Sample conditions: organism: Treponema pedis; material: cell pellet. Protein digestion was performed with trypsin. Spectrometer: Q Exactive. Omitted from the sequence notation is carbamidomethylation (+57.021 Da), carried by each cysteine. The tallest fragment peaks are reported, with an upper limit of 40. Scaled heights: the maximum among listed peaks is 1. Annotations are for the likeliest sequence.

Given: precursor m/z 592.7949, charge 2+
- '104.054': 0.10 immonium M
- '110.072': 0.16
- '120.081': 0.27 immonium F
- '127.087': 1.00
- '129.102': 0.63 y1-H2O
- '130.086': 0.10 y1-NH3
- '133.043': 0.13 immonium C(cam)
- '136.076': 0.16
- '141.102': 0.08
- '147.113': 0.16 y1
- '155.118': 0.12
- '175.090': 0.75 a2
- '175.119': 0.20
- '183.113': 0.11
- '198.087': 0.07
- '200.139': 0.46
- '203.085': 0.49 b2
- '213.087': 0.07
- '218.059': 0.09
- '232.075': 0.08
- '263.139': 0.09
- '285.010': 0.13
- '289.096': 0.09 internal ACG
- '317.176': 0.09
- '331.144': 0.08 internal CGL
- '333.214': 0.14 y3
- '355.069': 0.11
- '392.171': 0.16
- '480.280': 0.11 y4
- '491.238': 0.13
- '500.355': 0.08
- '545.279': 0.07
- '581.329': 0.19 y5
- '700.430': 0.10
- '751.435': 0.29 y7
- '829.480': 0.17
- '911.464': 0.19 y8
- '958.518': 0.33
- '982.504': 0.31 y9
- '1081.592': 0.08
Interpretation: AMACGLTFSVK (prob. 99%)
Chemical formula: C51H85N13O15S2; Mass error: +1.9 ppm; Share of listed intensity explained: 49%; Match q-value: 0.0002; Precursor neutral mass: 1183.575 Da; Residues whose order the peaks leave open: A1-M2, G5-L6, S9-V10